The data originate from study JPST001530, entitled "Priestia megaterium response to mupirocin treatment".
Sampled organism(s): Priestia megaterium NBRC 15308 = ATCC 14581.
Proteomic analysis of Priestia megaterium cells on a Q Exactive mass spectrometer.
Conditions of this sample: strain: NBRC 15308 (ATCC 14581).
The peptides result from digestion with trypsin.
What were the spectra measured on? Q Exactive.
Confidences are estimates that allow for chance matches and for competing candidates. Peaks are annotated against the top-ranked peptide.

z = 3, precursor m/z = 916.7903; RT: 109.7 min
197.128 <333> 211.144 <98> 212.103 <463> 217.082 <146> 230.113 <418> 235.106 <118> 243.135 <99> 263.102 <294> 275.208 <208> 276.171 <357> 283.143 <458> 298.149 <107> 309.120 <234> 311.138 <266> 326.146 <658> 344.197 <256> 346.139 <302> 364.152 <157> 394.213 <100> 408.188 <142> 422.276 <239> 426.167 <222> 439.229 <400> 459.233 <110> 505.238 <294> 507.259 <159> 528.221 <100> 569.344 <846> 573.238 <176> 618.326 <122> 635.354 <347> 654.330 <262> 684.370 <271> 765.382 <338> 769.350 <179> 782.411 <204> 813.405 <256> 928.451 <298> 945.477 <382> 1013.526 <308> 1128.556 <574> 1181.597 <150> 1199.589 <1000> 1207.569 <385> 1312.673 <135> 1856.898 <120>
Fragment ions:
m/z 197.13: PV internal
m/z 211.14: b2
m/z 212.10: PN internal
m/z 217.08: DT internal
m/z 230.11: TQ internal
m/z 235.11: FD-CO internal
m/z 243.14: LE internal
m/z 263.10: FD internal
m/z 275.21: y2
m/z 276.17: FK internal
m/z 283.14: FY-CO internal
m/z 311.14: FY internal
m/z 326.15: PNN internal
m/z 344.20: PVF internal
m/z 346.14: FDT-H2O internal
m/z 364.15: FDT internal
m/z 422.28: y3
m/z 426.17: YFD internal
m/z 439.23: b4
m/z 507.26: y8 2+
m/z 569.34: y4
m/z 618.33: b6-NH3
m/z 635.35: b6
m/z 654.33: PVFYF internal
m/z 684.37: y5
m/z 765.38: b7-NH3
m/z 769.35: PVFYFD internal
m/z 782.41: b7
m/z 813.41: y6
m/z 928.45: b8-NH3
m/z 945.48: b8
m/z 1013.53: y8
m/z 1128.56: y9
m/z 1181.60: y10-H2O
m/z 1199.59: y10
m/z 1207.57: b10
m/z 1312.67: y11
Peptide call: LPNNPVFYFDTQIADSLEDFFKK
Est. probability: 98%
PTMs: none | Theoretical neutral mass: 2747.3483 Da | Precursor error: +0.3 ppm | Intensity explained: 89% | Backbone bonds with an ion: 15 of 22 | Taxon: Priestia megaterium | Measured neutral mass: 2747.349 Da